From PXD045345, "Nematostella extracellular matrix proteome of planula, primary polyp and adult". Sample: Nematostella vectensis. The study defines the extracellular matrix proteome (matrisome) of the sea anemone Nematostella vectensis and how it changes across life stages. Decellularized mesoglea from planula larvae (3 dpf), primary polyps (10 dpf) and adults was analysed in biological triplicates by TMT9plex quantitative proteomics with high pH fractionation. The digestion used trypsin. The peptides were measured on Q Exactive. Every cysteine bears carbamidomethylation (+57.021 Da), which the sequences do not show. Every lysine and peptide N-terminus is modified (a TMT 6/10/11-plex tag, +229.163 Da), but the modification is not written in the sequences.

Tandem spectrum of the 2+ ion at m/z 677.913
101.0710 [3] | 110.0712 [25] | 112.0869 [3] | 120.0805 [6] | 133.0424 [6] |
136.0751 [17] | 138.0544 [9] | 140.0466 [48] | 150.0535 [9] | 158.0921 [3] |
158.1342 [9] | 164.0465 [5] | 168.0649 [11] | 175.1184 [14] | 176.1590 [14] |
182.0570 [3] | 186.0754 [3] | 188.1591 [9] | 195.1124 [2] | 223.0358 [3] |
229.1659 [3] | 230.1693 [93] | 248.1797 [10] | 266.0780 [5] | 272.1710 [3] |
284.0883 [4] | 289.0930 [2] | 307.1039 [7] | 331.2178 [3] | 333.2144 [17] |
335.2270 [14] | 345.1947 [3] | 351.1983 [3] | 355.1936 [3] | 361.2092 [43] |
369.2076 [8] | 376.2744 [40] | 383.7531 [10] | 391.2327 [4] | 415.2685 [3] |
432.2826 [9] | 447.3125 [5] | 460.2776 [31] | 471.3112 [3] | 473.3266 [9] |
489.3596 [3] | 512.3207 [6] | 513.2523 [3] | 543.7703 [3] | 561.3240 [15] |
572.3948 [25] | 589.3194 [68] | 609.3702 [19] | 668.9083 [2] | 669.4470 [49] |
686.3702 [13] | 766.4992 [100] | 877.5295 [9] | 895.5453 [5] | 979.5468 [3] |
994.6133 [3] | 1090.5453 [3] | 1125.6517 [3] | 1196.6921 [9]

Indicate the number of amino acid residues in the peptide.
Number of residues: 8.

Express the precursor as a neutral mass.
In daltons, 1353.811, from (m/z − 1.00728) × 2.

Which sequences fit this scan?
1) MVEPPPVK (99%)

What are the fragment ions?
195.1124 -> PP internal; 230.1693 -> intact tag; 333.2144 -> a1; 335.2270 -> y4 2+; 361.2092 -> b1; 376.2744 -> y1; 383.7531 -> y5 2+; 391.2327 -> PPPV internal; 432.2826 -> a2; 460.2776 -> b2; 561.3240 -> a3; 572.3948 -> y3; 589.3194 -> b3; 668.9083 -> precursor-H2O 2+; 669.4470 -> y4; 686.3702 -> b4; 766.4992 -> y5; 877.5295 -> y6-H2O; 895.5453 -> y6; 979.5468 -> b7; 994.6133 -> y7

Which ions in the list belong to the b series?
b1, b2, b3, b4 and b7.

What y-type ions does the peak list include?
y1, y3, y4, y5, y6 and y7.

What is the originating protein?
U4/U6 small nuclear ribonucleoprotein Prp31 (NEMVEDRAFT_v1g193135, A7SSP9), residues 325 to 332.

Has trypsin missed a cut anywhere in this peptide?
There are none.